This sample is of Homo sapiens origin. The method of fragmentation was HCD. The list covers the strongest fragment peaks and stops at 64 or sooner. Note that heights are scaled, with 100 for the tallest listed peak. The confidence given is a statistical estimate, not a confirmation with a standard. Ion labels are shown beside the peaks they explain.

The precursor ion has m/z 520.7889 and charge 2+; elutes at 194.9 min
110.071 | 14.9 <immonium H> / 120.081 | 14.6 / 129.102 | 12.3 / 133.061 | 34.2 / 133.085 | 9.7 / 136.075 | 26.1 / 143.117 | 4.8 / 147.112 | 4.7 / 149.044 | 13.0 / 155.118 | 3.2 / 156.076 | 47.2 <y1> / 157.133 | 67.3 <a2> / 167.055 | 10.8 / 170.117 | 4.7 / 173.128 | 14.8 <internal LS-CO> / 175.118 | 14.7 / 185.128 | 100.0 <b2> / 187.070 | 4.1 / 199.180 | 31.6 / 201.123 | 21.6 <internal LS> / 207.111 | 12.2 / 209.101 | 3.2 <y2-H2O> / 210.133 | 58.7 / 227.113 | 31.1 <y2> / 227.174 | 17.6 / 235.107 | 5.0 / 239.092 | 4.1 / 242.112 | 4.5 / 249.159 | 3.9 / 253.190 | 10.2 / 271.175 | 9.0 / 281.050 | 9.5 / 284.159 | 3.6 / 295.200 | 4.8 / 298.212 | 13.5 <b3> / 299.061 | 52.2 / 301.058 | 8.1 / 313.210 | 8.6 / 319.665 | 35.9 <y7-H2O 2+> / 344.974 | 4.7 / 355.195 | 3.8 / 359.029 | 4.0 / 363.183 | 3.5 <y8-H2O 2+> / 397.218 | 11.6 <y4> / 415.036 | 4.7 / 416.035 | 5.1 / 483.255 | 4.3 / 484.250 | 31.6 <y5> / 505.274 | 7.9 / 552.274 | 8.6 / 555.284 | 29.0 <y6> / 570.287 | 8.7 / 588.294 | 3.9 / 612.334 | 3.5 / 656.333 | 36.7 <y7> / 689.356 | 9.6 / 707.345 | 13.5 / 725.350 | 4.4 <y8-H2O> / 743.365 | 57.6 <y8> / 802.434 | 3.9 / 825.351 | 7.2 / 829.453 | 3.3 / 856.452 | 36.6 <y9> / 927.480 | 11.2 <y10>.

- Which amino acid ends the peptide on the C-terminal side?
  That is histidine (H).

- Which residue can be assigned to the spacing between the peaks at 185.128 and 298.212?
  For a gap of 113.084, the match is leucine or isoleucine (L/I), with residue mass 113.084.

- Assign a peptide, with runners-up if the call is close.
  1. LALSTASGLAH (very high)

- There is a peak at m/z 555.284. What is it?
  What appears at m/z 555.284 is y6, namely the last 6 residues (ASGLAH), charge 1+.

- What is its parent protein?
  TGF-beta receptor type-1 (TGFBR1, P36897), residues 305 to 315.

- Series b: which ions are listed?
  b2 and b3.

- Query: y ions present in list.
  y1, y2, y4, y5, y6, y7, y8, y9 and y10.